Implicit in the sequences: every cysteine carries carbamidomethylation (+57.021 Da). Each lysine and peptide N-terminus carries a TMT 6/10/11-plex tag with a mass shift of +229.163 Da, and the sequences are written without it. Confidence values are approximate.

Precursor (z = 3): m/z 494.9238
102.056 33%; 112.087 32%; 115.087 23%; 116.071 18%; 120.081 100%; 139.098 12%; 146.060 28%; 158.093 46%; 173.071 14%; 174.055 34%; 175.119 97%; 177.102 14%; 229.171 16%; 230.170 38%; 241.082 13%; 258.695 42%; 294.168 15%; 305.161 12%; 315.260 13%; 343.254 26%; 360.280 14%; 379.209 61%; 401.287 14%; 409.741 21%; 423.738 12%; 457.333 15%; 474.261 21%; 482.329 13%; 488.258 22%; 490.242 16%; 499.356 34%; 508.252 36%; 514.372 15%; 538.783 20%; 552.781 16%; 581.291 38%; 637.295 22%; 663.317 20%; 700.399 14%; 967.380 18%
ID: LRW(+31.99)EEEGFR (prob. 90%)
PTMs: dioxidation on W3
Matched intensity: 65%
Backbone bonds with an ion: 7 of 8
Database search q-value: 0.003
Protein: UDP-N-acetylhexosamine pyrophosphorylase-like protein 1 (Uap1l1, Q3TW96)
Taxon: Mus musculus
Observed mass: 1481.750 Da
Stretches of unproven order: W3-E4
Interpreted peaks: {"immonium E": 102.06, "immonium R-NH3": 112.09, "immonium F": 120.08, "y1-NH3": 158.09, "y1": 175.12, "intact tag": 230.17, "y2-NH3": 305.16, "a1": 315.26, "b1": 343.25, "y3": 379.21, "b4++": 423.74, "b2-NH3": 482.33, "b5++": 488.26, "y4-H2O": 490.24, "b2": 499.36, "y4": 508.25, "b6++": 552.78, "b7++": 581.29, "y5": 637.30, "b3-NH3": 700.40, "y7-NH3": 967.38}

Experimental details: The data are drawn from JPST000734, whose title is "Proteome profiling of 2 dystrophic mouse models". Taxonomy: Mus musculus. The sample: strain: C57BL/6 background; material: tibialis anterior muscle; health: mixed: healthy and Duchenne muscular dystrophy models; time: 80 weeks of age; multiplexed genotypes: wild type, mdx, mdx52 (3 mice each); fraction: IEF fraction 70. Digest: trypsin. Measured on Q Exactive (HCD).